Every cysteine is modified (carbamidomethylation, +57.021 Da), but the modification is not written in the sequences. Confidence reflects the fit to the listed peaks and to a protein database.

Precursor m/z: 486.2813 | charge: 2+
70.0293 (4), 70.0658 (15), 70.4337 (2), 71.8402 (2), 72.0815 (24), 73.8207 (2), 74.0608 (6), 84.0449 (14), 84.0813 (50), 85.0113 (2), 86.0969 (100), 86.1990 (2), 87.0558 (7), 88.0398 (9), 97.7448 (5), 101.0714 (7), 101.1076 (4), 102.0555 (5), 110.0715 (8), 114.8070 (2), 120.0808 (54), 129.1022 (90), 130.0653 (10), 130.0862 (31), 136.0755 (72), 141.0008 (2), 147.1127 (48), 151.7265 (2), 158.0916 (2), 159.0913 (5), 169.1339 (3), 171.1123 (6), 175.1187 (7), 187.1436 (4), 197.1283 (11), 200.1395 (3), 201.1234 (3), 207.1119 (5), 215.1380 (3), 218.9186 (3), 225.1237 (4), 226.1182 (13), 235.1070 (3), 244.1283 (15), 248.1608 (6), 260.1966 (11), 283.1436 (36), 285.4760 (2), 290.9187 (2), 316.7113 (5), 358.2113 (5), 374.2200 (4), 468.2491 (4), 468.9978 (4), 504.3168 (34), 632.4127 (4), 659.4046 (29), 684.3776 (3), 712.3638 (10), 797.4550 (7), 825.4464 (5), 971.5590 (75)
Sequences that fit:
1) (-17.03)-QLDKPFLK | good
Share of listed intensity explained: 66%
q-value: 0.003
Neutral mass: 970.548 Da
Residues whose order the peaks leave open: Q1-L2, P5-F6
Annotation:
* 70.0658 = immonium P
* 84.0449 = a1
* 84.0813 = immonium K-NH3
* 86.0969 = immonium L/I
* 88.0398 = immonium D
* 101.0714 = immonium Q
* 101.1076 = immonium K
* 120.0808 = immonium F
* 129.1022 = y1-H2O
* 130.0862 = y1-NH3
* 147.1127 = y1
* 197.1283 = a2
* 207.1119 = b2-H2O
* 225.1237 = b2
* 260.1966 = y2
* 316.7113 = y5²⁺
* 358.2113 = int(PFL)
* 374.2200 = y6²⁺
* 468.2491 = b4
* 504.3168 = y4
* 632.4127 = y5
* 712.3638 = b6
* 797.4550 = a7
* 825.4464 = b7
* 971.5590 = parent

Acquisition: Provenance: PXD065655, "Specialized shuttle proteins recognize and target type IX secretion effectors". Sample origin: Flavobacterium johnsoniae. Cleaved with trypsin. The measurements were made on Q Exactive Plus. Fragments with a clear isotope pattern were recalculated as singly charged ions.